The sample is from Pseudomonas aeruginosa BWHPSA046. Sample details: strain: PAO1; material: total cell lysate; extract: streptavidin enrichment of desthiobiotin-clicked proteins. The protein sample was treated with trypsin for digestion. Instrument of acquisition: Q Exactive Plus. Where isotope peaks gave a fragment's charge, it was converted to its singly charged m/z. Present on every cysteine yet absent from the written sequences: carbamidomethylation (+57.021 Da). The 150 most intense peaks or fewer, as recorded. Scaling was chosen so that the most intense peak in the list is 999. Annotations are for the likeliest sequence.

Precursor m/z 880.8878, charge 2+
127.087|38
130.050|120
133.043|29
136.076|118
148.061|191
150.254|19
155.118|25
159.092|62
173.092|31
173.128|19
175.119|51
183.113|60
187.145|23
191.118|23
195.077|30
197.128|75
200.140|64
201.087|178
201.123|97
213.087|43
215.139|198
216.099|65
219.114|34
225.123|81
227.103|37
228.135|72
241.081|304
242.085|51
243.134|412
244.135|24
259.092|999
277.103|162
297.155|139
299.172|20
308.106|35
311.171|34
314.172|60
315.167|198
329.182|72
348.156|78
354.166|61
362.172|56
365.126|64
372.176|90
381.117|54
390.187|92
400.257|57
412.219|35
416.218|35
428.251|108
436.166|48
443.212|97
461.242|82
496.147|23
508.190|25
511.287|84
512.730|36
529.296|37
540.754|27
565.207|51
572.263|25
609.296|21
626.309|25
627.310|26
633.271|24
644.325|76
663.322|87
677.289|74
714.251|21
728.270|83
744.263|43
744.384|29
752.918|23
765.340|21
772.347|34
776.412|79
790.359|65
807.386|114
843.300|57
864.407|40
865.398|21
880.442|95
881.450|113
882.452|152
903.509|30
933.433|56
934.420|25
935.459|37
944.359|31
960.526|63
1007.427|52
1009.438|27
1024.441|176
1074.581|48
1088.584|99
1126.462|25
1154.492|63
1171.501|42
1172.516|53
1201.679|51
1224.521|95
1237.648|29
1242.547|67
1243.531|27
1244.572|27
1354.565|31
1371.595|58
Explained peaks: [(148.061, "y1+ +E"), (277.103, "y2+ +E"), (390.187, "y3+ +L"), (201.123, "b2+ +VT"), (315.167, "b3+ +N"), (428.251, "b4+ +L"), (529.296, "b5+ +T"), (644.325, "b6+ +D"), (807.386, "b7+ +Y"), (864.407, "b8+ +G"), (1024.441, "b9+ +C"), (1171.501, "b10+ +F"), (1242.547, "b11+ +A"), (1371.595, "b12+ +E"), (130.050, "y1-H2O+"), (259.092, "y2-H2O+"), (372.176, "y3-H2O+"), (183.113, "b2-H2O+"), (297.155, "b3-H2O+"), (511.287, "b5-H2O+"), (626.309, "b6-H2O+"), (790.359, "b7-NH3+"), (1154.492, "b10-NH3+"), (1354.565, "b12-NH3+"), (173.128, "a2+"), (400.257, "a4+"), (173.092, "AE-CO internal"), (187.145, "LT-CO internal"), (191.118, "FA-CO internal"), (197.128, "LT-H2O internal"), (200.140, "NL-CO internal"), (201.087, "AE internal"), (215.139, "LT internal"), (216.099, "TN internal"), (219.114, "FA internal"), (225.123, "EL-H2O internal"), (228.135, "NL internal"), (243.134, "EL internal"), (308.106, "CF internal"), (311.171, "TNL-H2O internal"), (314.172, "AEL internal"), (329.182, "TNL internal"), (348.156, "FAE internal"), (365.126, "GCF internal"), (436.166, "GCFA internal"), (443.212, "AELE internal"), (461.242, "FAEL internal"), (496.147, "DYGC internal"), (508.190, "CFAE internal"), (133.043, "C(cam) immonium"), (136.076, "Y immonium"), (244.135, "EL internal isotope")]
Assignment: VTNLTDYGCFAELEE
Chance of being right: 99%
Mods: only the fixed ones
Chemical formula: C76H113N17O29S
Error: -0.0 ppm
Explained intensity: 65%
Cleavages seen: 13 of 14
Organism: Pseudomonas aeruginosa
Measured neutral mass: 1759.761 Da
Stretches of unproven order: V1-T2